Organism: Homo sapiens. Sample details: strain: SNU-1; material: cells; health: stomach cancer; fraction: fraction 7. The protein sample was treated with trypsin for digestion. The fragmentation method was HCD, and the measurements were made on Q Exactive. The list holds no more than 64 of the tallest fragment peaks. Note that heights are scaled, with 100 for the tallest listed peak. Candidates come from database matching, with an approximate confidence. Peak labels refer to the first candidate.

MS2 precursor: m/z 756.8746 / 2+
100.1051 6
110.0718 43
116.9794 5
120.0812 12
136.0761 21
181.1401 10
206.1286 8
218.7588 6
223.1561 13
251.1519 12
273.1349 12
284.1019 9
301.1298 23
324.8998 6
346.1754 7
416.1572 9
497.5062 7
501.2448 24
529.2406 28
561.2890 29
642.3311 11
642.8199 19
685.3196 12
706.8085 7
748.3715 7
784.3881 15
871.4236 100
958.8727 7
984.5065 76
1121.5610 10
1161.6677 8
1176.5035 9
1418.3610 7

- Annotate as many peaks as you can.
  181.1401 -> y1+ +R(+6), 685.3196 -> y5+, 784.3881 -> y6+ +V, 871.4236 -> y7+ +S, 984.5065 -> y8+ +I, 1121.5610 -> y9+ +H, 561.2890 -> y9++, 642.8199 -> y10++ +Y, 529.2406 -> b4+, 642.3311 -> b5+ +I, 501.2448 -> a4+, 748.3715 -> p-NH3++, 223.1561 -> internal-HI-CO, 251.1519 -> internal-HI, 273.1349 -> internal-YH-CO, 301.1298 -> internal-YH, 416.1572 -> internal-DYH, 110.0718 -> imm(H), 136.0761 -> imm(Y)

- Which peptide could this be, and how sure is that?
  {"LDYHISVQNMMR(+6)": "99%"}

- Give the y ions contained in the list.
  y1, y5, y6, y7, y8, y9 and y10.

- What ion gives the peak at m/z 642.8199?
  m/z 642.8199 is assigned as y10++, that is, the last 10 residues (YHISVQNMMR), charge 2+.

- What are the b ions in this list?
  b4 and b5.

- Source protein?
  ATP synthase peripheral stalk subunit b, mitochondrial (ATP5PB, P24539), residues 197 to 208.